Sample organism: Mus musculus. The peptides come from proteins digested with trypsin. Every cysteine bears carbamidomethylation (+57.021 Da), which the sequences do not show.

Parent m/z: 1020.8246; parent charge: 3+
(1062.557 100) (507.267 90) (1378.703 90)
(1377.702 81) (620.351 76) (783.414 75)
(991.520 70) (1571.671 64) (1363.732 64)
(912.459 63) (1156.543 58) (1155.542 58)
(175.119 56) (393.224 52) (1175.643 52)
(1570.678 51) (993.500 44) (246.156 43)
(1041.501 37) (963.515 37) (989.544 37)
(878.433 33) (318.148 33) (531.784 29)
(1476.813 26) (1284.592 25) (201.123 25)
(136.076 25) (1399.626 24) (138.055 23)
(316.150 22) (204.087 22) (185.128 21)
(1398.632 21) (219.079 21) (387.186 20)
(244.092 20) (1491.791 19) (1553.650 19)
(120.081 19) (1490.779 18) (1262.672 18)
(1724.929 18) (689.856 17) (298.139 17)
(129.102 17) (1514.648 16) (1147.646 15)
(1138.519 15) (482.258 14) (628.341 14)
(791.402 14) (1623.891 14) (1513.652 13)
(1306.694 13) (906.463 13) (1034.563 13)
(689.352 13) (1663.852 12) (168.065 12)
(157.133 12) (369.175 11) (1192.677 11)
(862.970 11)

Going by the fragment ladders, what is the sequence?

Precursor: m/z 1020.8246; charge: 3+; neutral mass: 3059.452 Da.

y ladder, starting at 19.018 for water plus a proton, read from the C-terminus:
y1 175.119: +156.101 = R
y2 246.156: +71.037 = A
y3 393.224: +147.068 = F
y4 507.267: +114.043 = N
y5 620.351: +113.084 = L/I
y6 783.414: +163.063 = Y
y7 912.459: +129.045 = E
y8 1041.501: +129.042 = E
y9 1155.542: +114.041 = N
y10 1284.592: +129.050 = E
y11 1398.632: +114.040 = N
y12 1513.652: +115.020 = D
y13 1570.678: +57.026 = G
What remains between the final y ion and the whole peptide (MH+)? 1489.78 = a gap, left open

b ladder, read from the N-terminal end, beginning with a proton (1.007):
b? 628.341: +627.334 = a gap, left open
b? 791.402: +163.061 = Y
b? 878.433: +87.031 = S
b? 991.520: +113.087 = L/I
b? 1062.557: +71.037 = A
b? 1175.643: +113.086 = L/I
b? 1262.672: +87.029 = S
b? 1377.702: +115.030 = D
b? 1490.779: +113.077 = L/I

So far the sequence reads <gap 627.334>YSLALSDLGDNENEEYLNFAR, with masses in place of the unread parts. Read L as L or I.

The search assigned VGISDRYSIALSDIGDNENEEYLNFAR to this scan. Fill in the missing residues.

VGISDR weighs 627.334, for the gap of 627.334.
The peptide's calculated mass is 3059.447 Da.

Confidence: 99%
Marked peaks: [(175.119, "y1"), (246.156, "y2"), (393.224, "y3"), (507.267, "y4"), (620.351, "y5"), (783.414, "y6"), (912.459, "y7"), (1041.501, "y8"), (1155.542, "y9"), (1284.592, "y10"), (1398.632, "y11"), (1513.652, "y12"), (1570.678, "y13"), (628.341, "b6"), (791.402, "b7"), (878.433, "b8"), (991.520, "b9"), (1062.557, "b10"), (531.784, "b10++"), (1175.643, "b11"), (1262.672, "b12"), (1377.702, "b13"), (689.352, "b13++"), (1490.779, "b14"), (1138.519, "y9-NH3"), (1553.650, "y13-NH3"), (129.102, "a2"), (1034.563, "a10"), (1147.646, "a11"), (157.133, "internal IA-CO"), (185.128, "internal IA"), (201.123, "internal IS"), (244.092, "internal NE"), (298.139, "internal ISD-H2O"), (316.150, "internal ISD"), (387.186, "internal ALSD"), (120.081, "immonium F"), (136.076, "immonium Y"), (689.856, "b13++ M+1"), (1156.543, "y9 M+1"), (1378.703, "b13 M+1"), (1399.626, "y11 M+1"), (1491.791, "b14 M+1"), (1514.648, "y12 M+1"), (1571.671, "y13 M+1")]